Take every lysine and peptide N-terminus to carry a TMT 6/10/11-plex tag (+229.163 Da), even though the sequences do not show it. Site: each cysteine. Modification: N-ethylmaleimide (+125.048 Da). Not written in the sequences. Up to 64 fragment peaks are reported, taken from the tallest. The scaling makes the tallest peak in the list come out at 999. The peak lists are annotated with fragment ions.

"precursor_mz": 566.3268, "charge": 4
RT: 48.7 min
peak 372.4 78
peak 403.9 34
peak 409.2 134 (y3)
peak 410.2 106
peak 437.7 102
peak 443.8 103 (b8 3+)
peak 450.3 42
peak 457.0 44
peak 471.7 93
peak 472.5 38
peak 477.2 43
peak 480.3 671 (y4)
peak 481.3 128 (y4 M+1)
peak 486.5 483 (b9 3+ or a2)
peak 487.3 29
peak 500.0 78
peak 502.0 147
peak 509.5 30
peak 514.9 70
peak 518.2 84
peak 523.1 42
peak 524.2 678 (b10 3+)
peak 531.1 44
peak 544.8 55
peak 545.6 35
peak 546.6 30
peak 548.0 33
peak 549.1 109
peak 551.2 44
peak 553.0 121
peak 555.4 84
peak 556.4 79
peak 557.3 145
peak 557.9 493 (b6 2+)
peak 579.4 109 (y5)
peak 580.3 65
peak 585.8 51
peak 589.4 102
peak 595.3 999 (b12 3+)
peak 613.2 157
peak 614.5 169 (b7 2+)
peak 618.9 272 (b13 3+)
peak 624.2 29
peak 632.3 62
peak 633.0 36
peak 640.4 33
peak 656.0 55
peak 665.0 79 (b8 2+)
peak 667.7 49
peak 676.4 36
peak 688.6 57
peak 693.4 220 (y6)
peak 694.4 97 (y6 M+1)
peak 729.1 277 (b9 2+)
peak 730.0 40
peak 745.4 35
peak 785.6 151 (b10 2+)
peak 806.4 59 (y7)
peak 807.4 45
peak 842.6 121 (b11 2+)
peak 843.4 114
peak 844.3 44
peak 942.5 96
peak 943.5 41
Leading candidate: FHKDGALTQLNVAFSR
Probability: 0.99
Lower-ranked matches: none found
Chemical formula: C97[13C]8H166N26[15N]2O27
Calculated monoisotopic mass: 2261.2686 Da
Mass error: +4.2 ppm
Share of listed intensity explained: 64%
Backbone bonds with an ion: 8 of 15
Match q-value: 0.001
From protein: NADPH--cytochrome P450 reductase (Por, P37040)
Position in protein: 582-597
Organism: Mus musculus
Measured neutral mass: 2261.278 Da

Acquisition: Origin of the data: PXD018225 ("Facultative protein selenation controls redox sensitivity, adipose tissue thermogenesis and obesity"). Sample from Mus musculus. The peptides come from proteins digested with trypsin. The fragmentation method was CID, and the measurements were made on LTQ Orbitrap Velos. Low-resolution MS/MS; allow 0.5 m/z on fragment masses.